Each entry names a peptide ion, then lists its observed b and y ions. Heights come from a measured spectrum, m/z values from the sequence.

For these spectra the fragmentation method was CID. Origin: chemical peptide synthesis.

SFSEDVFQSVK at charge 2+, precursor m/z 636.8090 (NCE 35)
235.108:0.160 <b2>
246.181:0.020 <y2>
322.140:0.050 <b3>
333.213:0.180 <y3>
451.182:0.030 <b4>
461.272:0.180 <y4>
519.759:0.230 <y9(2+)>
566.209:0.080 <b5>
593.293:0.040 <y10(2+)>
608.340:0.450 <y5>
665.278:0.140 <b6>
707.409:0.140 <y6>
812.346:0.080 <b7>
822.436:0.320 <y7>
940.405:0.150 <b8>
951.478:0.180 <y8>
1027.437:0.030 <b9>
1038.510:1.000 <y9>
1126.505:0.080 <b10>

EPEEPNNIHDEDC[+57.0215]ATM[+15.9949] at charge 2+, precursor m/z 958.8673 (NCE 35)
338.138:0.154 <y3>
356.145:0.015 <b3>
485.188:0.046 <b4>
497.666:0.015 <y8(2+)>
498.169:0.200 <y4>
613.196:0.123 <y5>
696.284:0.031 <b6>
710.287:0.046 <b12(2+)>
716.777:1.000 <y12(2+)>
742.238:0.046 <y6>
781.298:0.338 <y13(2+)>
790.302:0.031 <b13(2+)>
810.326:0.015 <b7>
825.820:0.062 <b14(2+)>
845.820:0.154 <y14(2+)>
857.265:0.077 <y7>
876.344:0.477 <b15(2+)>
894.346:0.077 <y15(2+)>
923.411:0.169 <b8>
994.324:0.492 <y8>
1060.469:0.062 <b9>
1107.408:0.123 <y9>
1175.496:0.062 <b10>
1221.451:0.154 <y10>
1304.539:0.046 <b11>
1419.566:0.123 <b12>
1432.547:0.569 <y12>
1561.589:0.277 <y13>
1579.597:0.031 <b13>
1650.634:0.077 <b14>

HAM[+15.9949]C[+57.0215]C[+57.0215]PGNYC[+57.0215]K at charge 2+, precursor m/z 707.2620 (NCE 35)
209.103:0.210 <b2>
307.143:0.170 <y2>
356.139:0.120 <b3>
387.130:0.090 <b6(2+)>
470.207:0.200 <y3>
472.662:0.070 <b8(2+)>
516.169:0.090 <b4>
554.194:0.110 <b9(2+)>
634.209:0.100 <b10(2+)>
638.732:0.140 <y10(2+)>
641.271:0.140 <y5>
676.200:1.000 <b5>
738.324:0.770 <y6>
830.274:0.080 <b7>
898.355:0.110 <y7>
944.317:0.290 <b8>
1058.385:0.370 <y8>
1107.380:0.310 <b9>
1205.421:0.510 <y9>
1267.411:0.120 <b10>
1276.458:0.300 <y10>

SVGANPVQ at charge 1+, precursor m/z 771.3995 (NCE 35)
246.145:0.030 <y2>
343.198:0.680 <y3>
429.209:0.190 <b5>
457.241:0.190 <y4>
526.262:0.110 <b6>
528.278:0.040 <y5>
585.299:0.190 <y6>
625.330:1.000 <b7>

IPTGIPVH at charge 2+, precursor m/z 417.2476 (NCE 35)
156.077:0.060 <y1>
211.144:0.080 <b2>
312.192:0.060 <b3>
352.198:0.160 <y3>
360.706:1.000 <y7(2+)>
369.213:0.020 <b4>
465.282:0.020 <y4>
482.297:0.030 <b5>
522.303:0.070 <y5>
623.351:0.180 <y6>
678.419:0.060 <b7>
720.404:0.050 <y7>

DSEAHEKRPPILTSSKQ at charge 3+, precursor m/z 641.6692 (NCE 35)
399.175:0.020 <b7(2+)>
477.225:0.020 <b8(2+)>
485.782:0.020 <y9(2+)>
525.752:0.010 <b9(2+)>
540.205:0.050 <b5>
550.283:0.020 <y5>
563.833:0.050 <y10(2+)>
574.278:0.030 <b10(2+)>
627.880:0.090 <y11(2+)>
630.820:0.530 <b11(2+)>
663.367:0.010 <y6>
669.247:0.070 <b6>
687.362:0.040 <b12(2+)>
692.401:0.060 <y12(2+)>
737.886:0.060 <b13(2+)>
760.931:0.040 <y13(2+)>
776.451:0.010 <y7>
781.402:0.060 <b14(2+)>
796.449:0.020 <y14(2+)>
797.342:0.060 <b7>
824.918:0.110 <b15(2+)>
860.971:0.010 <y15(2+)>
888.966:1.000 <b16(2+)>
953.444:0.030 <b8>
970.557:0.020 <y9>

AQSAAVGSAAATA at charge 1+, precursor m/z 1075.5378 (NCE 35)
548.267:0.035 <y7>
585.299:0.035 <b7>
647.336:0.035 <y8>
672.331:0.053 <b8>
743.368:0.105 <b9>
814.405:0.228 <b10>
986.490:1.000 <b12>
1004.501:0.088 <y12>

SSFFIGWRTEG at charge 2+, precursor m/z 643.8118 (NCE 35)
306.130:0.070 <y3>
322.140:0.010 <b3>
409.711:0.040 <y7(2+)>
462.231:0.420 <y4>
469.208:0.090 <b4>
491.251:0.010 <b8(2+)>
541.775:0.040 <b9(2+)>
582.292:0.290 <b5>
600.296:0.050 <y10(2+)>
606.296:0.440 <b10(2+)>
648.310:0.030 <y5>
705.331:1.000 <y6>
818.416:0.290 <y7>
825.393:0.110 <b7>
965.484:0.090 <y8>
981.494:0.160 <b8>
1082.542:0.110 <b9>

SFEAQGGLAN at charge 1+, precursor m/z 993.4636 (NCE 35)
431.225:0.030 <y5>
435.187:0.030 <b4>
559.283:0.080 <y6>
563.246:0.050 <b5>
620.267:0.040 <b6>
630.321:0.100 <y7>
677.289:0.050 <b7>
759.363:0.070 <y8>
790.373:0.550 <b8>
861.410:1.000 <b9>

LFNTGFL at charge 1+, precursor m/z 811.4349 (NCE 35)
261.160:0.030 <b2>
279.170:0.015 <y2>
375.203:0.090 <b3>
437.239:0.104 <y4>
476.250:0.134 <b4>
533.272:0.313 <b5>
551.282:0.284 <y5>
680.340:1.000 <b6>
698.351:0.119 <y6>

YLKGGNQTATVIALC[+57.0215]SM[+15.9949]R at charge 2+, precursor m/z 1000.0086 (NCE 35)
409.186:0.053 <y3>
519.293:0.105 <b5>
569.217:0.211 <y4>
619.815:0.053 <y11(2+)>
633.336:0.105 <b6>
659.362:0.053 <b13(2+)>
682.301:0.211 <y5>
683.844:0.105 <y12(2+)>
740.866:0.105 <y13(2+)>
753.338:0.474 <y6>
761.394:0.158 <b7>
862.442:1.000 <b8>
866.422:0.474 <y7>
918.477:0.158 <y17(2+)>
933.479:0.211 <b9>
965.491:0.263 <y8>
1034.526:0.105 <b10>
1066.538:0.263 <y9>
1133.595:0.211 <b11>
1137.575:0.263 <y10>
1238.623:0.316 <y11>
1246.679:0.316 <b12>
1317.716:0.158 <b13>
1366.682:0.105 <y12>
1430.800:0.158 <b14>
1537.746:0.105 <y14>
1594.768:0.368 <y15>

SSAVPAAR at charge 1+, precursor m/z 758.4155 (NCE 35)
246.156:0.125 <y2>
317.193:0.104 <y3>
345.177:0.125 <b4>
414.246:1.000 <y4>
442.230:0.021 <b5>
513.267:0.292 <b6>
584.304:0.292 <b7>
671.383:0.083 <y7>

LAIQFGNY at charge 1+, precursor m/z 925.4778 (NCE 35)
296.124:0.042 <y2>
298.213:0.063 <b3>
353.146:0.021 <y3>
426.271:0.316 <b4>
500.214:0.800 <y4>
573.340:0.631 <b5>
628.273:0.790 <y5>
630.361:0.568 <b6>
741.357:0.642 <y6>
744.404:1.000 <b7>
812.394:0.042 <y7>

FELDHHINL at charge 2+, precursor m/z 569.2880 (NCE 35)
246.145:0.140 <y2>
248.648:0.210 <y4(2+)>
277.118:0.230 <b2>
359.229:0.040 <y3>
374.690:0.010 <y6(2+)>
390.202:0.060 <b3>
431.233:0.220 <y7(2+)>
446.719:0.090 <b7(2+)>
495.754:0.270 <y8(2+)>
496.288:0.130 <y4>
503.741:1.000 <b8(2+)>
633.347:0.150 <y5>
642.288:0.060 <b5>
748.374:0.170 <y6>
779.347:0.210 <b6>
861.458:0.370 <y7>
892.431:0.480 <b7>
990.500:0.050 <y8>
1006.474:0.030 <b8>